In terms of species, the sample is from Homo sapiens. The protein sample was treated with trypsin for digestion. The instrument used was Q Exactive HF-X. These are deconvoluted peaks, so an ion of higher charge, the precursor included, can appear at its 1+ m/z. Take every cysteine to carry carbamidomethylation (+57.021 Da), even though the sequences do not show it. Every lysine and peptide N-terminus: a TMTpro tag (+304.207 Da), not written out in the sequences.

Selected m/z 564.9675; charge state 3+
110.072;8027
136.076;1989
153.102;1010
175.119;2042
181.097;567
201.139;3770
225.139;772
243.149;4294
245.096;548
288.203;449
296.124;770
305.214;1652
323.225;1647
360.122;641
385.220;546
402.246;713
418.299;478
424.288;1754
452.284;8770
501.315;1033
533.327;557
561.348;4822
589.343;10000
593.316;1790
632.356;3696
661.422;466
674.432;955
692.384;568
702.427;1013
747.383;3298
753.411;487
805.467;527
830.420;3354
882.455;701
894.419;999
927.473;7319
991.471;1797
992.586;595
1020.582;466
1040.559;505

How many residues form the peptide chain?
Residues: 11.

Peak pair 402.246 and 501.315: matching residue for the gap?
The gap comes to 99.069. The residue that fits is valine (V), residue mass 99.068.

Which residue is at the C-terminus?
Arginine, i.e. R.

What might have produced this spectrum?
#1 FHLPM(ox)DMVNIR: 0.99

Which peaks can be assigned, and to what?
y1 +R	175.119
y2 +I	288.203
y3 +N	402.246
y4 +V	501.315
y5 +M	632.356
y6 +D	747.383
y7 +M(ox)	894.419
y8 +P	991.471
b1 +F	452.284
b2 +H	589.343
b3 +L	702.427
y3-NH3	385.220
y7-CH4SO	830.420
y8-CH4SO	927.473
y9-CH4SO	1040.559
a1	424.288
a2	561.348
a3	674.432
int. PM(ox)	245.096
int. PM(ox)D	360.122
H immonium	110.072
tag ion	305.214

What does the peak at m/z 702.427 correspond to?
m/z 702.427 is labelled b3, which refers to the first 3 residues (FHL), charge 1+.

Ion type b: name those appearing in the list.
b1, b2 and b3.